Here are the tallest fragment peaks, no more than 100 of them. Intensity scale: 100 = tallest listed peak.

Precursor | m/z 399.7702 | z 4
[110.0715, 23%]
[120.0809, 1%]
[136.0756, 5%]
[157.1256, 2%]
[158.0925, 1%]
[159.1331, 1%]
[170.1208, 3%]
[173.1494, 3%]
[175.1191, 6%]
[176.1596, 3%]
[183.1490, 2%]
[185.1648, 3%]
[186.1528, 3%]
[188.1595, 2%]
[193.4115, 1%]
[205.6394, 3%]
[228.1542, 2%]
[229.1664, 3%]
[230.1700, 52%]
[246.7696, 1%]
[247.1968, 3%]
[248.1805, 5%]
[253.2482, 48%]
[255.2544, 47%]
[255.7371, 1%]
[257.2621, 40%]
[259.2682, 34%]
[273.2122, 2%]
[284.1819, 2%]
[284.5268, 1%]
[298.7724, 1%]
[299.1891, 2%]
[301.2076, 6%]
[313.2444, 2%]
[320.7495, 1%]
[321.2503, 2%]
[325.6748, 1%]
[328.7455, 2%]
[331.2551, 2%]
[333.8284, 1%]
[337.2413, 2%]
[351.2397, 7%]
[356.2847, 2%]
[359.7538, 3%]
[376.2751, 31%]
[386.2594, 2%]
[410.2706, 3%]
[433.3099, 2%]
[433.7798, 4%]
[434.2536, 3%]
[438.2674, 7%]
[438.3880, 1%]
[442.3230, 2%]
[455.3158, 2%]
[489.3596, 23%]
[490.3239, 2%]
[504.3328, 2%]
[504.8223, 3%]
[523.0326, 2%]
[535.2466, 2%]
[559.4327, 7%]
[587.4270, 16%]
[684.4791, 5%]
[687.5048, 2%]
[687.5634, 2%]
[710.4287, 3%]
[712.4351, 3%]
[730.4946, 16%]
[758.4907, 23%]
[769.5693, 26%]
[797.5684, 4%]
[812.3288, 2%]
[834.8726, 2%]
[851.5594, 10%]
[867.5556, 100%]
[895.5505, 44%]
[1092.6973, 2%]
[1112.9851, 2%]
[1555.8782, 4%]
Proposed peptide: [TMT6plex]-K[TMT6plex]NGHIVIK[TMT6plex]
How sure: 0.99
Modifications: a TMT 6/10/11-plex tag on the N-terminus, a TMT 6/10/11-plex tag on K1 and a TMT 6/10/11-plex tag on K8
Formula: C65[13C]12H133N16[15N]3O16
Theoretical neutral mass: 1595.0491 Da
Error: +1.6 ppm
Matched intensity: 50%
Bond coverage: 7 of 7
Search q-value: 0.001
Protein match: Eukaryotic translation initiation factor 5A (KIW84_023727, A0A9D4YDP5)
Protein positions: 29-36
Measured neutral mass: 1595.052 Da
Residues the ladder does not order: none
Assignments: immonium H at 110.0715, intact tag at 230.1700, b4^3+ at 299.1891, b2^2+ at 351.2397, y1 at 376.2751, y2 at 489.3596, b5^2+ at 504.8223, a1 at 559.4327, b1 at 587.4270, y4-NH3 at 684.4791, a3 at 730.4946, b3 at 758.4907, a4 at 867.5556, b4 at 895.5505

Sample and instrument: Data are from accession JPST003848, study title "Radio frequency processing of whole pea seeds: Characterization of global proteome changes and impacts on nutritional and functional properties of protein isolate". In terms of species, the sample is from Lathyrus oleraceus subsp. oleraceus. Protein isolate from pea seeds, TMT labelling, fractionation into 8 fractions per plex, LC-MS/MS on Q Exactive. Recorded for this sample: material: seed protein isolate. Protein cleavage by trypsin. Acquisition instrument: Q Exactive.